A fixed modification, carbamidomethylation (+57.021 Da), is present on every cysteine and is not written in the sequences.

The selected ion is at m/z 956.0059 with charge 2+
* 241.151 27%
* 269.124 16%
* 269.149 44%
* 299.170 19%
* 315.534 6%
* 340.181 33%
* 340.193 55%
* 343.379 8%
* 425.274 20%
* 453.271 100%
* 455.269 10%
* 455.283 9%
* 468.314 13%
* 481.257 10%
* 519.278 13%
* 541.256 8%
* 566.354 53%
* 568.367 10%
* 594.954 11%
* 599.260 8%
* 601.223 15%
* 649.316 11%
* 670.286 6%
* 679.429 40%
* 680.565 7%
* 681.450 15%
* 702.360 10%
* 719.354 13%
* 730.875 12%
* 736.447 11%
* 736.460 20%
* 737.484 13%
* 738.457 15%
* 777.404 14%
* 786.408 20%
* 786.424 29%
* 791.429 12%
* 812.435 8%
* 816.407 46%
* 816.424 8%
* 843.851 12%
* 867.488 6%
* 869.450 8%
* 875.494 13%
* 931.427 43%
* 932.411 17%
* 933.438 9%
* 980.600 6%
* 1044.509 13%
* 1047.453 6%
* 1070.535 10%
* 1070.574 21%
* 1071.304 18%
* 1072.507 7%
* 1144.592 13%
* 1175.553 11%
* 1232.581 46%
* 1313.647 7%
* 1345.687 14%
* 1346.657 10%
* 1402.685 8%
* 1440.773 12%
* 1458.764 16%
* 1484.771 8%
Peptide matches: {"[+26.0157]-ELAILLGMLDPAEKDEK": 0.90}
Mass error: -5.1 ppm | Bond coverage: 11 of 16 | Organism: Homo sapiens | Precursor neutral mass: 1909.997 Da | Order not shown by the fragments: E1-L2, A12-E13, K14-K17
What each peak is: a2 at 241.151; b2 at 269.149; b3 at 340.181; a4 at 425.274; b4 at 453.271; y4 at 519.278; b5 at 566.354; b6 at 679.429; y6 at 719.354; b7 at 736.460; y14-H2O++ at 777.404; y14++ at 786.424; y7 at 816.407; b8 at 867.488; y8 at 931.427; b9 at 980.600; y9 at 1044.509; y10 at 1175.553; y11 at 1232.581; y12 at 1345.687; y13 at 1458.764

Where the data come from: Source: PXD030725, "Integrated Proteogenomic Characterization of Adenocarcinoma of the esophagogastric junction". Sampled organism(s): Homo sapiens. Experimental condition: material: esophagogastric junction tissue. Digestion: trypsin. MS/MS acquired on autoflex.